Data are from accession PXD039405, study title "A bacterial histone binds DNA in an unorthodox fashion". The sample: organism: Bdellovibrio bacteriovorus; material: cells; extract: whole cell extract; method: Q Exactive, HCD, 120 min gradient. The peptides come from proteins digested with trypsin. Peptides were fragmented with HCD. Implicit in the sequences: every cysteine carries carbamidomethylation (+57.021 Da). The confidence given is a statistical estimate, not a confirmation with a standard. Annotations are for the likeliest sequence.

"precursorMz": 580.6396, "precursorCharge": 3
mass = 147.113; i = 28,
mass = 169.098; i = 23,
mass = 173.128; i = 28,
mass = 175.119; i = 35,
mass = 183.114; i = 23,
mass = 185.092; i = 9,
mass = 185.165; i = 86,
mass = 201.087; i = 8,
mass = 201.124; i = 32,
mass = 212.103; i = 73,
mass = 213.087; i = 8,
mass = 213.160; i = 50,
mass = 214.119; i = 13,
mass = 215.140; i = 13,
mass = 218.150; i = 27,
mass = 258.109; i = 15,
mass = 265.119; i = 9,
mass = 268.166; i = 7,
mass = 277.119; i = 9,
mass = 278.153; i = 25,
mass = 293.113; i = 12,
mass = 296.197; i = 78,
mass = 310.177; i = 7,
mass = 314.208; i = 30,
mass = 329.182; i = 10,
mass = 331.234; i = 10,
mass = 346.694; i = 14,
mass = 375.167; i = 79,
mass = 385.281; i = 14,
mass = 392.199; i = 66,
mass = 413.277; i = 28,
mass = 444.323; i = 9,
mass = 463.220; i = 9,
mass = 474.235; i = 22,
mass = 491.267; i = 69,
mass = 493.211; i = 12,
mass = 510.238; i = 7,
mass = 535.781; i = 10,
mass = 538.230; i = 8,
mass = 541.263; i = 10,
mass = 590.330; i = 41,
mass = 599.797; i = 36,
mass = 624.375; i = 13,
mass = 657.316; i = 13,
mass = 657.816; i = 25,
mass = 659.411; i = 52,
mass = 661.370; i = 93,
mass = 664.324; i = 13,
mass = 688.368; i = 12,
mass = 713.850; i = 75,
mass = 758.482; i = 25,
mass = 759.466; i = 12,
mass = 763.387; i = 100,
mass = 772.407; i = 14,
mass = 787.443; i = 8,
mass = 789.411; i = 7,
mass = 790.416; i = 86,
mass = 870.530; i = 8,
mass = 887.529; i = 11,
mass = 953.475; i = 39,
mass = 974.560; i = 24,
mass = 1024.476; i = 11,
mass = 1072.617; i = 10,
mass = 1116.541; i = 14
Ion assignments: y1 +K 147.113, y2 +M 278.153, y3 +N 392.199, y4 +V 491.267, y5 +V 590.330, y6 +A 661.370, y7 +E 790.416, y8 +Y 953.475, y9 +Y 1116.541, y11^2+ +PN 664.324, y12^2+ +V 713.850, b2 +VT 201.124, b3 +L 314.208, b4 +V 413.277, b6 +PN 624.375, b7 +Y 787.443, y3-NH3 375.167, y4-NH3 474.235, y7-H2O 772.407, b2-H2O 183.114, b3-H2O 296.197, a2 173.128, a4 385.281, LV-CO internal 185.165, EA internal 201.087, PN internal 212.103, LV internal 213.160, VN internal 214.119, TL internal 215.140, YE-CO internal 265.119, YE internal 293.113, YEAV internal 463.220, PNYY internal 538.230
Leading candidate: VTLVPNYYEAVVNMK
Estimated confidence: 0.99
Runners-up: none close
Mods: none
Molecular formula: C80H126N18O23S
Monoisotopic mass: 1738.8964 Da
Mass error: +0.3 ppm
Matched intensity: 68%
Backbone bonds with an ion: 12 of 14
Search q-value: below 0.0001
Protein match: peptidylprolyl isomerase (B9G79_00065, A0A1Z3N3N2)
Position in protein: 188-202
Taxon: Bdellovibrio bacteriovorus
Measured neutral mass: 1738.897 Da
Stretches of unproven order: V1-T2, P5-N6